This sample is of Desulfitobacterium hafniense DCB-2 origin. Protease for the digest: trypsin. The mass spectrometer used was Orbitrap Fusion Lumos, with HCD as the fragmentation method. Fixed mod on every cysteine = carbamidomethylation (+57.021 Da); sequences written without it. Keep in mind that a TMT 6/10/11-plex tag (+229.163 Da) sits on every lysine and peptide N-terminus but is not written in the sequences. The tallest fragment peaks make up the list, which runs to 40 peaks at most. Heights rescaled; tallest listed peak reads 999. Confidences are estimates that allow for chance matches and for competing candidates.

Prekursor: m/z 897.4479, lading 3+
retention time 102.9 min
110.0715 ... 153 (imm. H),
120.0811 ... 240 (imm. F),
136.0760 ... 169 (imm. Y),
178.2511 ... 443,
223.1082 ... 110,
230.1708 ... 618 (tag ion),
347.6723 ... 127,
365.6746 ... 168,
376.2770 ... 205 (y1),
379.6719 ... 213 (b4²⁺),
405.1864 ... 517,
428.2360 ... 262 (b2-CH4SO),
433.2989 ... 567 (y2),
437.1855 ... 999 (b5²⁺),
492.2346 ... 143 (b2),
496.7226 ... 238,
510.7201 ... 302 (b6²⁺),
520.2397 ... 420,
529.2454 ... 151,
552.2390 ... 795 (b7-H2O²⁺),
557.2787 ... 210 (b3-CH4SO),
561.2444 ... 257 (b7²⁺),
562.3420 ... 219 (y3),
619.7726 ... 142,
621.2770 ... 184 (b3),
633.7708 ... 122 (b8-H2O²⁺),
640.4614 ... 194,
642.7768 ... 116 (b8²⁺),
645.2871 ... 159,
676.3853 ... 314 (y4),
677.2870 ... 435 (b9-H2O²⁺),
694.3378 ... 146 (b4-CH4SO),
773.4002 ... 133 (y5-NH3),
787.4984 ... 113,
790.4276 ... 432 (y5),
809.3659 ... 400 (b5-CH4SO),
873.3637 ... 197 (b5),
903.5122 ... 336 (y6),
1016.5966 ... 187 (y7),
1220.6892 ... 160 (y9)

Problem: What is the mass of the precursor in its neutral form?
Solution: M = (m/z − 1.00728) × 3 = 2689.322 Da.

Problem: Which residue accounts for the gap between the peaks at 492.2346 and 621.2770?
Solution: Subtraction gives 129.0424, which matches the residue mass of glutamate (E) (129.0426).

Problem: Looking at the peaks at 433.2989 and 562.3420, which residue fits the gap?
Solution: The separation is 129.0431, consistent with glutamate (E) at residue mass 129.0426.

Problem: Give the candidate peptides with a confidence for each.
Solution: M[Oxidation]DEHDFTYSVGFLLNNEGK, 0.99

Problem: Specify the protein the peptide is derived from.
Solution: Superfamily I DNA/RNA helicase (Dhaf_0634, B8FV53), residues 257 to 275.

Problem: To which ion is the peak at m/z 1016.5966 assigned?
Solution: The m/z 1016.5966 peak is y7, meaning the last 7 residues (LLNNEGK), charge 1+.

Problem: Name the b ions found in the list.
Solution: b2, b3, b4, b5, b6, b7 and b8.